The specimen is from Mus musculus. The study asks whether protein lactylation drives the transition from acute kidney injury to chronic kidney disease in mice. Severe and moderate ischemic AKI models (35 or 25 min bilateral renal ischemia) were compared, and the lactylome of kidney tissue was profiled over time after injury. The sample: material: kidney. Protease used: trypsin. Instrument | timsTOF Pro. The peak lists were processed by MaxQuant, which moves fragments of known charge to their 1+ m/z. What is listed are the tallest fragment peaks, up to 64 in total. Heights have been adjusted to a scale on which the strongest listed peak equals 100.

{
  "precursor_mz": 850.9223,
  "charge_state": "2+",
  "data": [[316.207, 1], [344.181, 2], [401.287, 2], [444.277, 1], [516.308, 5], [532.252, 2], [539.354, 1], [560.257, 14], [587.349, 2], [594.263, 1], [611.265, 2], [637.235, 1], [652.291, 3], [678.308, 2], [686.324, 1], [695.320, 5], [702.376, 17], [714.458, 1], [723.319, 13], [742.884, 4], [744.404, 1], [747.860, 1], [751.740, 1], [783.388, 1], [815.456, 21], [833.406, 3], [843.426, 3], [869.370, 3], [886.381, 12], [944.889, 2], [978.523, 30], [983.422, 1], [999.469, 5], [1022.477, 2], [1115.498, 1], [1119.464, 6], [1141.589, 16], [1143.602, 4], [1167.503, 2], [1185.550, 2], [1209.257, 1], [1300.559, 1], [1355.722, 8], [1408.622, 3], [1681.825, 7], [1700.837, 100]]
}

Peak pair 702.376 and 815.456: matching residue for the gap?
Here the gap is 113.080, a match for leucine or isoleucine (L/I) with its residue mass of 113.084.

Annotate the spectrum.
y3 +LLR (401.29) | y4 +D (516.31) | y5 +A (587.35) | y6 +D (702.38) | y7 +I (815.46) | y8 +Y (978.52) | y9 +Y (1141.59) | y10 +K(hib) (1355.72) | y11^2 +E (742.88) | b4 (560.26) | b5 +Y (723.32) | b6 +Y (886.38) | b7 +I (999.47) | b10 +DAD (1300.56) | a5 (695.32) | prec (1700.84) | internal EK(hib) (344.18)

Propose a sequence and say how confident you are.
  SEEK(hib)YYIDADLLR (0.90)

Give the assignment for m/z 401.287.
Peak m/z 401.287 -> y3: the last 3 residues (LLR), charge 1+.

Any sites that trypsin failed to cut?
No missed cleavages.

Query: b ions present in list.
b4, b5, b6, b7 and b10.

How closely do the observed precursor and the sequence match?
From the calculated m/z, 850.9225, an error of -0.3 ppm follows.